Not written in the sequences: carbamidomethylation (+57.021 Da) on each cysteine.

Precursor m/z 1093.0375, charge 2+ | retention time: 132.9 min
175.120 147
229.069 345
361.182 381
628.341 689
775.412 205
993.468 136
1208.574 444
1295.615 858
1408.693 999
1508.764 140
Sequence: DLYANTVLSGGTSMFPGIADR - 90%
Molecular formula: C95H149N25O32S
Calculated mass: 2184.0521 Da
Intensity explained: 86%
Bond coverage: 7 of 20
Observed mass: 2184.060 Da
Order not shown by the fragments: D1-V7, G10-M14, P16-I18, A19-D20
Assigned peaks: 175.12: y1, 361.18: y3, 628.34: y6, 775.41: y7, 1208.57: y12, 1295.62: y13, 1408.69: y14

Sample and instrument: Material from Caenorhabditis elegans was analysed. Young adult worms sonicated in PTS buffer; biotinylated proteins enriched on streptavidin agarose; reduced, alkylated, trypsin digested, detergent removed, C18 desalted. Experimental condition: material: whole animals, neuronal proteins labelled by TurboID; genotype: pkc-1(nj3) loss of function; pan-neuronal TurboID; time: young adult; extract: streptavidin-enriched proteins, total peptides. The sample was digested using trypsin. Acquisition details: instrument Q Exactive HF, fragmentation HCD.